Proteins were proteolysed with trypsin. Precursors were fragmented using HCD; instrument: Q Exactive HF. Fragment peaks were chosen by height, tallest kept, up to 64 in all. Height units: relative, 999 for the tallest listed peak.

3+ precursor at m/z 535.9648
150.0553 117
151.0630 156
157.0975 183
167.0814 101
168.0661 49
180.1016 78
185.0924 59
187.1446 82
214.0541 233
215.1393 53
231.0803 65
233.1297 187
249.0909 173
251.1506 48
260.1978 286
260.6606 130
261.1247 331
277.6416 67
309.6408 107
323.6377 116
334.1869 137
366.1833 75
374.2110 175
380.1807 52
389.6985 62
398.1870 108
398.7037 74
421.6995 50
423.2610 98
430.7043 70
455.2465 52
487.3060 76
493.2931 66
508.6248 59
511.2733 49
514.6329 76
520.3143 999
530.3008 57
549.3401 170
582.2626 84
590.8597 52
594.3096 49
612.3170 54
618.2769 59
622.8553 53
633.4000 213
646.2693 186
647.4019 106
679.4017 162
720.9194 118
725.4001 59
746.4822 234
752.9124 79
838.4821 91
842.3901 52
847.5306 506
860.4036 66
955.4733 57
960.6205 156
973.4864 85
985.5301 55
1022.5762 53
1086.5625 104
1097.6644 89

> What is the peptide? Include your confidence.
TM[Oxidation]LM[Oxidation]HLTLLPYIK (prob. 99%)

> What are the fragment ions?
| m/z | ion |
|---|---|
| 185.0924 | b2-CH4SO |
| 187.1446 | LT-CO internal |
| 215.1393 | LT internal |
| 231.0803 | b2-H2O |
| 249.0909 | b2 |
| 251.1506 | HL internal |
| 260.1978 | y2 |
| 260.6606 | y4(2+) |
| 261.1247 | M[Oxidation]L internal |
| 323.6377 | b5(2+) |
| 374.2110 | LPY internal |
| 380.1807 | b6(2+) |
| 398.1870 | LM[Oxidation]H internal |
| 421.6995 | b7-H2O(2+) |
| 423.2610 | y3 |
| 430.7043 | b7(2+) |
| 511.2733 | LM[Oxidation]HL internal |
| 514.6329 | precursor-CH4SO(3+) |
| 520.3143 | y4 |
| 549.3401 | y9(2+) |
| 590.8597 | y10-CH4SO(2+) |
| 618.2769 | a5 |
| 622.8553 | y10(2+) |
| 633.4000 | y5 |
| 646.2693 | b5 |
| 647.4019 | y11-CH4SO(2+) |
| 679.4017 | y11(2+) |
| 720.9194 | y12-CH4SO(2+) |
| 746.4822 | y6 |
| 752.9124 | y12(2+) |
| 842.3901 | b7-H2O |
| 847.5306 | y7 |
| 860.4036 | b7 |
| 955.4733 | b8-H2O |
| 960.6205 | y8 |
| 973.4864 | b8 |
| 1022.5762 | b9-CH4SO |
| 1086.5625 | b9 |
| 1097.6644 | y9 |